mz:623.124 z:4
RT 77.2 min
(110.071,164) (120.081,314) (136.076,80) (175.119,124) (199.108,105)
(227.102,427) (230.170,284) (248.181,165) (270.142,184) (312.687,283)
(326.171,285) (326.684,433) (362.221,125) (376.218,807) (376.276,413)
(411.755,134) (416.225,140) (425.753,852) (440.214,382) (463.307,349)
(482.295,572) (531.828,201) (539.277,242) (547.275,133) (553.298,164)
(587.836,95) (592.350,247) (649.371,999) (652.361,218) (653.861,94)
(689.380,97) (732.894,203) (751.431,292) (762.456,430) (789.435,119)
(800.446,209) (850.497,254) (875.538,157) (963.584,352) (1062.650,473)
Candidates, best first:
1) (tmt)-GHDIVVLVPEVNLLLGESK(tmt) 0.99
Elemental formula: C108[13C]8H195N25[15N]2O32
Taxon: Mus musculus
Observed mass: 2488.467 Da
Assignments:
(110.071,164) [H immonium] (120.081,314) [none] (136.076,80) [none] (175.119,124) [none] (199.108,105) [int PE-CO]
(227.102,427) [int PE] (230.170,284) [whole tag] (248.181,165) [none] (270.142,184) [b3++] (312.687,283) [none]
(326.171,285) [int VPE] (326.684,433) [b4++] (362.221,125) [none] (376.218,807) [b5++] (376.276,413) [y1]
(411.755,134) [none] (416.225,140) [none] (425.753,852) [b6++] (440.214,382) [int PEVN] (463.307,349) [y2]
(482.295,572) [b7++] (531.828,201) [b8++] (539.277,242) [b3] (547.275,133) [none] (553.298,164) [int PEVNL]
(587.836,95) [none] (592.350,247) [y3] (649.371,999) [y4] (652.361,218) [b4] (653.861,94) [none]
(689.380,97) [none] (732.894,203) [none] (751.431,292) [b5] (762.456,430) [y5] (789.435,119) [none]
(800.446,209) [none] (850.497,254) [b6] (875.538,157) [y6] (963.584,352) [b7] (1062.650,473) [b8]

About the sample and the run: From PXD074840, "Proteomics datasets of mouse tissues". The sample analysed here came from Mus musculus. Conditions of this sample: strain: C57BL/6N; sex: male and female mixed in TMT set. Proteins were cut into peptides with trypsin. Acquisition: HCD on Orbitrap Exploris 240.